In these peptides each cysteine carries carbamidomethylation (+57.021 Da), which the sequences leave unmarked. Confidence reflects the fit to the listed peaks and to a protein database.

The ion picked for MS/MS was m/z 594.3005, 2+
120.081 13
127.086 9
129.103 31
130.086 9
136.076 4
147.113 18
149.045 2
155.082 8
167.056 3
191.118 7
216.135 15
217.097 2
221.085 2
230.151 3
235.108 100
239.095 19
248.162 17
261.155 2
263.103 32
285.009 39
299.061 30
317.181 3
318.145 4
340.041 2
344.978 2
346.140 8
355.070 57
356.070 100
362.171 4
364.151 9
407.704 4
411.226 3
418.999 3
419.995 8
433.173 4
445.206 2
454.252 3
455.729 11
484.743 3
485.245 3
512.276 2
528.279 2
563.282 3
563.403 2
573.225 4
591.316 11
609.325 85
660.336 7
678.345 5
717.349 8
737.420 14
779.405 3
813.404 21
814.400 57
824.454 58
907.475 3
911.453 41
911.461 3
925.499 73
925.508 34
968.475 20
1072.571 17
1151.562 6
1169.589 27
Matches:
* DFTSKPTYTK - 0.99
Modified residues: none
Monoisotopic mass: 1186.5870 Da
Precursor error: -0.5 ppm
Bonds covered: 9 of 9
Explained peaks: {"y1": 147.11, "y2": 248.16, "y3": 411.23, "y4": 512.28, "y5": 609.33, "y6": 737.42, "y7": 824.45, "y8": 925.50, "y9": 1072.57, "b2": 263.10, "b3": 364.15, "y1-H2O": 129.10, "y1-NH3": 130.09, "y2-H2O": 230.15, "y5-H2O": 591.32, "y8-H2O^2": 454.25, "y9-NH3^2": 528.28, "b3-H2O": 346.14, "b4-H2O": 433.17, "a2": 235.11, "int(SK)": 216.14, "int(TSK)": 317.18, "int(PTY)": 362.17, "F immonium": 120.08, "Y immonium": 136.08}

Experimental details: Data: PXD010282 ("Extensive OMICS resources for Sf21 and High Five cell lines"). Organisms in this study: Spodoptera frugiperda and Trichoplusia ni. The proteins underwent trypsin digestion. Multiply charged fragments may be listed at their singly charged m/z, since the data were charge-deconvoluted.